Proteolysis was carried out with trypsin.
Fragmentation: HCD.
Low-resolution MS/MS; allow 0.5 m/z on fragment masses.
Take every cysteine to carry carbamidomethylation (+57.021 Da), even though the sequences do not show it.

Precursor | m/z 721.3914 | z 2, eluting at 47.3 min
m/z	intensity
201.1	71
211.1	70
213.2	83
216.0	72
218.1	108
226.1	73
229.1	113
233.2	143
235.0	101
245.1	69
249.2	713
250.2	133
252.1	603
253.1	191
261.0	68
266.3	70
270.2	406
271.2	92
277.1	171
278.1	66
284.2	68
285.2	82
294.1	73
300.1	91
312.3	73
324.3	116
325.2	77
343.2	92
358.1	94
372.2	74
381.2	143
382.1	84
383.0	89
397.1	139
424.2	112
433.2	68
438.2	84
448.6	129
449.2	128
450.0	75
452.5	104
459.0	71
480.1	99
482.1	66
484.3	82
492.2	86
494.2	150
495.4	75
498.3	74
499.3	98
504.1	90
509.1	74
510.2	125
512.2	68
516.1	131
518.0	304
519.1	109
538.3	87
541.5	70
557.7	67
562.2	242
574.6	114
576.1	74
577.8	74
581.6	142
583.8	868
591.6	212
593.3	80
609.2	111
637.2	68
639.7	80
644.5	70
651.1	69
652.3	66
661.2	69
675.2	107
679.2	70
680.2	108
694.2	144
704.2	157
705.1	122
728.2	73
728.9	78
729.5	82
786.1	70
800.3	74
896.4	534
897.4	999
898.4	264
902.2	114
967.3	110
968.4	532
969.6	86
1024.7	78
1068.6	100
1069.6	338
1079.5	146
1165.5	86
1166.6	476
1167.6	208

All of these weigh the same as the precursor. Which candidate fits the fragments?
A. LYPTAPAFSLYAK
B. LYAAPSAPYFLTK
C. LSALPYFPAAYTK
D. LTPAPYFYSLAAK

Select A (LYPTAPAFSLYAK).

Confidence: secure
Fragment annotation:
201.1 → y2-NH3
218.1 → y2
249.2 → a2
277.1 → b2
381.2 → y3
484.3 → y9^2
494.2 → y4
581.6 → y5
583.8 → y11^2
896.4 → y8
1068.6 → y10
1165.5 → y11